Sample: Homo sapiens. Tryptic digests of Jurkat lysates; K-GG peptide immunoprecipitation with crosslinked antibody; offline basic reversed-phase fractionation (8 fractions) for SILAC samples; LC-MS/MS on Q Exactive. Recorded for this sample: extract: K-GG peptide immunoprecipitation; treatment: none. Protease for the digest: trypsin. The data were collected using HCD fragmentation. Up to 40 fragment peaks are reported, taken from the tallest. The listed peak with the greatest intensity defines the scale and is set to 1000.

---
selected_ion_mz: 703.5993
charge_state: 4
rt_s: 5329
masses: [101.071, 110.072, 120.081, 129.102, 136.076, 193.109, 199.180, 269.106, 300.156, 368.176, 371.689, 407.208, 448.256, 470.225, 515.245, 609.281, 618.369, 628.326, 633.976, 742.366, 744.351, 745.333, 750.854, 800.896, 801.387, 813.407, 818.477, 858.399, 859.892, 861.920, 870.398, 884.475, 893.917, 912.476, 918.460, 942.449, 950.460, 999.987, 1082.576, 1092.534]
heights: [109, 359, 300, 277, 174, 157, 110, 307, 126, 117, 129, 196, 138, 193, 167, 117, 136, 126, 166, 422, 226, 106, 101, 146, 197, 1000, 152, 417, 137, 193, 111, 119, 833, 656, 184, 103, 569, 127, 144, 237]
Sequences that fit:
- HMVFLGGAVLADIMKDKDNFWM(ox)TR	confident
Theoretical neutral mass: 2810.3706 Da
Mass error: -0.9 ppm
Bond coverage: 11 of 23
Protein: Actin-related protein 2 (ACTR2, P61160)
Location: 352-375
Precursor neutral mass: 2810.368 Da
Fragment matches: b8 at 813.407; y14++ at 893.917; b9 at 912.476; y15++ at 950.460; b7 at 742.366; y13++ at 858.399; imm H at 110.072; b2 at 269.106; imm F at 120.081; y19++ at 1092.534; b8++ at 407.208; y14-CH4SO++ at 861.920; y15-CH4SO++ at 918.460; b4 at 515.245; y15+++ at 633.976; b7++ at 371.689; y16++ at 999.987; b5 at 628.326; int(LAD) at 300.156; b3 at 368.176; y4 at 609.281; y6 at 870.398